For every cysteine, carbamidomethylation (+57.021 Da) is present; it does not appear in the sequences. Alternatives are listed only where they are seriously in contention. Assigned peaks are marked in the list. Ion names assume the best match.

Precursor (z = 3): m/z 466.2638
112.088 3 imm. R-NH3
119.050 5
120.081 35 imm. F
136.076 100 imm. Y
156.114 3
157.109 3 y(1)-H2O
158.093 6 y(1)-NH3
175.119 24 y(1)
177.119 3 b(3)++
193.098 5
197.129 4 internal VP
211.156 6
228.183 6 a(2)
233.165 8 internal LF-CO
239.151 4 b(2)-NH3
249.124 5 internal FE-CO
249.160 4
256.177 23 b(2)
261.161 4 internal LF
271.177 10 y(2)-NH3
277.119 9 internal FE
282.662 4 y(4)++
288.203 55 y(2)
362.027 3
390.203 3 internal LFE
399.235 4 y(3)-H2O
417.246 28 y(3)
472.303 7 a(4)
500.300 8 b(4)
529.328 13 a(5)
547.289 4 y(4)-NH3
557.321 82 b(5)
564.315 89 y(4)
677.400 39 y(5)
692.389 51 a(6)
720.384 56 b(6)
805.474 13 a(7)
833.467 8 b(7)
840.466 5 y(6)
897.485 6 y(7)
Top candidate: RVPFGYLFEIR
Confidence: 0.99
Mods: none | Molecular formula: C68H101N17O15 | Calculated mass: 1395.7663 Da | Precursor error: +2.3 ppm | Intensity explained: 97% | Backbone bonds with an ion: 9 of 10 | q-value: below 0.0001 | Source protein: Synaptobrevin homolog YKT6 (FUG_LOCUS237217, A0A2H3GZ22) | Location: 94-104 | Observed mass: 1395.770 Da | Stretches of unproven order: R1-V2

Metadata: The sample originates from Fusarium graminearum. Sample details: extract: stress granule-enriched fraction. The peptides come from proteins digested with trypsin. Note that the instrument was Q Exactive.